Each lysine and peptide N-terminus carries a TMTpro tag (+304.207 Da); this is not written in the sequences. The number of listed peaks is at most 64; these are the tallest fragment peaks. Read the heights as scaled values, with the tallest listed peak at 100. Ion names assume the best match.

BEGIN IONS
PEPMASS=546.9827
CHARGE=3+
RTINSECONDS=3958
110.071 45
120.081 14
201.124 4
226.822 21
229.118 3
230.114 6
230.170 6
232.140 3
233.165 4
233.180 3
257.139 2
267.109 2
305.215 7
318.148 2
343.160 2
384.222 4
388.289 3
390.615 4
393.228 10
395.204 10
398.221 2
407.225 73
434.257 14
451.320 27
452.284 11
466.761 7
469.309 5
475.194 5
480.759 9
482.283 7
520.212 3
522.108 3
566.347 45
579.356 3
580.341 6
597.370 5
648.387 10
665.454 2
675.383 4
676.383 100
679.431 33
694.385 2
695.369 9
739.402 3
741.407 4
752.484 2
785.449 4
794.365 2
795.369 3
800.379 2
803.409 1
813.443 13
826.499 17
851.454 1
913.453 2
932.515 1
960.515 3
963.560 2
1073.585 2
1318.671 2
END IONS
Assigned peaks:
mz,ion
451.32,y1
566.35,y2
679.43,y3
826.50,y4
963.56,y5
482.28,y5++
434.26,b1
676.38,b3
813.44,b4
407.23,b4++
960.52,b5
480.76,b5++
1073.59,b6
398.22,b4-H2O++
648.39,a3
785.45,a4
932.52,a5
201.12,internal ID-CO
229.12,internal ID
267.11,internal EH
110.07,imm H
120.08,imm F
305.22,whole tag
Candidate: ELEHFIDK
Posterior probability: 0.99
Not ruled out: nothing close
PTMs: only the fixed ones | Chemical formula: C63[13C]14H121N13[15N]4O21 | Matched intensity: 72% | Protein: LPS export ABC transporter permease LptG (Bd2760, Q6MJL5) | Location: 251-258 | Stretches of unproven order: L2-E3

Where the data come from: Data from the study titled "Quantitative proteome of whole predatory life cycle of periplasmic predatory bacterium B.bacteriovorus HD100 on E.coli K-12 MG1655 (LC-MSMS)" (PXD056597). Species of origin: Bdellovibrio bacteriovorus HD100. Protein digestion was performed with trypsin. The mass spectrometer used for acquisition was Orbitrap Fusion Lumos.